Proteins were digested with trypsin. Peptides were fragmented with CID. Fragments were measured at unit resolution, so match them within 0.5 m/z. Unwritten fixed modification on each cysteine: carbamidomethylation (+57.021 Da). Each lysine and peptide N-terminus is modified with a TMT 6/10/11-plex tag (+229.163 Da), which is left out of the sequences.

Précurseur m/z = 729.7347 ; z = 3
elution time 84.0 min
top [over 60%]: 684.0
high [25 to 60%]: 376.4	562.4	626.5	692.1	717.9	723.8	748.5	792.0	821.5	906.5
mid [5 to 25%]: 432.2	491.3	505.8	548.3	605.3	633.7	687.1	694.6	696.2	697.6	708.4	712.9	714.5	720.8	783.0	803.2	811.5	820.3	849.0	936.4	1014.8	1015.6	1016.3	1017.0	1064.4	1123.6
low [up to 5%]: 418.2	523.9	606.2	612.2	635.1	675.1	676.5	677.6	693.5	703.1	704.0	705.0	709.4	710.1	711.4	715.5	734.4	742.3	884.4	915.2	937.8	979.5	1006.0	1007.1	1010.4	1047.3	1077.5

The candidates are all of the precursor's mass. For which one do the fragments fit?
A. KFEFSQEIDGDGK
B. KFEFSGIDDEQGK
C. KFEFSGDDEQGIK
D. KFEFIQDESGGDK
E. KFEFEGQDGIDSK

Pick D, KFEFIQDESGGDK. b and y ions matched: 12 for A, 7 for B, 9 for C, 21 for D and 8 for E.

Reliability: 99%
Ions assigned:
376.4 → y1
432.2 → b3++
491.3 → y2
505.8 → b4++
548.3 → y3
562.4 → b5++
605.3 → y4
606.2 → y4 iso1
626.5 → b6++
684.0 → b7++
692.1 → y5
723.8 → p-H2O+++
734.4 → b2
748.5 → b8++
792.0 → b9++ or y12-H2O++
821.5 → y6
849.0 → b11++
906.5 → b12++
936.4 → y7
1064.4 → y8
1123.6 → b5